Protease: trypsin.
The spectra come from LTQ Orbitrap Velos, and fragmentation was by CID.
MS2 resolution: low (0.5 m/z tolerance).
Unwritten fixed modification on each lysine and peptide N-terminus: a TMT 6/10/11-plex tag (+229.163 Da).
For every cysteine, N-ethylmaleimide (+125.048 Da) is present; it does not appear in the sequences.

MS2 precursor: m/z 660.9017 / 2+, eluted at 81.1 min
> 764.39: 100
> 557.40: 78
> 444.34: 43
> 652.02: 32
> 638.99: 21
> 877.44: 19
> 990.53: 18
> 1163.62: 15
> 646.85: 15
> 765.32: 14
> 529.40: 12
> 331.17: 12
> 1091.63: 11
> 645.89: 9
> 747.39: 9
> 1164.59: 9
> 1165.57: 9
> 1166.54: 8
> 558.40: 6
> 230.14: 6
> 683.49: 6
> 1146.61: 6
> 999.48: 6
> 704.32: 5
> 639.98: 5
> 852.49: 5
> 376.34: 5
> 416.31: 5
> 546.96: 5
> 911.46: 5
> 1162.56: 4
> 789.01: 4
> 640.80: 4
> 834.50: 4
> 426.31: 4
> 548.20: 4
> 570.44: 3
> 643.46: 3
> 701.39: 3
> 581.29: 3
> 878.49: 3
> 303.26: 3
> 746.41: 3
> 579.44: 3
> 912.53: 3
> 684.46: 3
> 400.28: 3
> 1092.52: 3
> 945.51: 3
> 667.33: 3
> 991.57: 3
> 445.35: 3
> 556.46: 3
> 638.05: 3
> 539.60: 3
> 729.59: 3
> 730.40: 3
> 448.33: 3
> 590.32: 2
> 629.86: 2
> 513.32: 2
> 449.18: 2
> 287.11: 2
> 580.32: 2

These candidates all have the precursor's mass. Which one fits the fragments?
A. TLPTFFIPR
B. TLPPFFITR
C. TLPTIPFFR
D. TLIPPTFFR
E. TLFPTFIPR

Choice D, TLIPPTFFR. In terms of matched b and y ions, the counts are 6 for A, 7 for B, 7 for C, 11 for D and 7 for E.

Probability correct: 99%
Annotated peaks:
303.26,a1
331.17,b1
416.31,a2
426.31,b2-H2O
444.34,b2
445.35,b2 13C
529.40,a3
557.40,b3
558.40,b3 13C
652.02,prec-H2O²⁺
667.33,y5
746.41,y6-H2O
747.39,y6-NH3
764.39,y6
765.32,y6 13C
834.50,b6-H2O
852.49,b6
877.44,y7
878.49,y7 13C
990.53,y8
991.57,y8 13C
999.48,b7
1146.61,b8